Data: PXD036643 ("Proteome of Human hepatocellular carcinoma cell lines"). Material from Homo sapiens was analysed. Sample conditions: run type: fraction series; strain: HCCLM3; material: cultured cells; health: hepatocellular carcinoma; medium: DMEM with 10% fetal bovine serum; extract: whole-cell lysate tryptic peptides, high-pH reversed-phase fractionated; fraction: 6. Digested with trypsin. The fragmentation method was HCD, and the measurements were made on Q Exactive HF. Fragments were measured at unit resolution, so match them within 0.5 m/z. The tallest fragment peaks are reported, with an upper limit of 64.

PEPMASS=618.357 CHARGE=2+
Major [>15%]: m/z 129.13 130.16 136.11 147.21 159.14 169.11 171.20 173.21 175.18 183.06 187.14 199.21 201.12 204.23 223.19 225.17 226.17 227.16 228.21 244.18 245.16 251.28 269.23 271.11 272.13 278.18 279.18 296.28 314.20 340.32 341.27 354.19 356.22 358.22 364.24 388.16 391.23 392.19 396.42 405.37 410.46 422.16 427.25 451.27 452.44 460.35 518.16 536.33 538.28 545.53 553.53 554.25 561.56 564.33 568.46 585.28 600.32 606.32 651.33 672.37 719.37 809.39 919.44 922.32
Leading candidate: ISLLHSPGNIGK
Estimated confidence: 0.99
Not ruled out: none in contention
Modified residues: none
Formula: C55H94N16O16
Bond coverage: 8 of 11
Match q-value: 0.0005
Observed mass: 1234.699 Da
Peptide ends: one end was not made by the enzyme
Order not fixed by the main ion series: I1-S2, P7-N9
Fragment matches:
y1	147.21
y2	204.23
y6	585.28
y7	672.37
y8	809.39
y8^2	405.37
b2	201.12
b3	314.20
b4	427.25
b5	564.33
b6	651.33
b9	919.44
y1-H2O	129.13
y2-NH3	187.14
b2-H2O	183.06
b3-H2O	296.28
a2	173.21